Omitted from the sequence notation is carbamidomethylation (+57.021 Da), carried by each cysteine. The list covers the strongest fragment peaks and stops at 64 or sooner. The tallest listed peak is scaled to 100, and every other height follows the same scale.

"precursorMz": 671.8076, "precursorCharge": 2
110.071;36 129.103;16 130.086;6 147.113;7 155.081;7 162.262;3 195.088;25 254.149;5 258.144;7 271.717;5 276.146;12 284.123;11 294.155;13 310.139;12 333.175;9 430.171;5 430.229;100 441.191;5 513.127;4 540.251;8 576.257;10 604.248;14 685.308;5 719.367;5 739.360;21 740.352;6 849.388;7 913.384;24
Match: HGVM(ox)YPPDPGEK
Certainty: high
PTMs: oxidation on M4
Molecular formula: C59H87N15O19S
Error: -1.3 ppm
Matched intensity: 90%
Cleavages seen: 7 of 11
Species: Pseudoramibacter alactolyticus
Observed mass: 1341.601 Da
Labelled peaks: y4+ = 430.229, imm. H = 110.071, b2+ = 195.088, b8+ = 913.384, y7+ = 739.360, y1-H2O+ = 129.103, b5+ = 604.248, b3+ = 294.155, internal PPD = 310.139, b3-H2O+ = 276.146, internal PGE = 284.123, a5+ = 576.257, y3+ = 333.175, b5-CH4SO+ = 540.251, b8-CH4SO+ = 849.388, y1+ = 147.113, y2-H2O+ = 258.144, internal PG = 155.081, y1-NH3+ = 130.086, b4+ = 441.191

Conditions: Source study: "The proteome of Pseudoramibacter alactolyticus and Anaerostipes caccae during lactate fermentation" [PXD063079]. Species in the dataset: Anaerostipes caccae and Pseudoramibacter alactolyticus. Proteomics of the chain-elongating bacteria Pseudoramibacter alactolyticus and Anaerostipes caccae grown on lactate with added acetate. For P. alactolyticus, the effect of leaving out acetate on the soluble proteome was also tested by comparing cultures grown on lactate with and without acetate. Sample conditions: material: cells; time: mid-exponential phase. The protease used was trypsin. How were the spectra acquired? On Q Exactive, using HCD.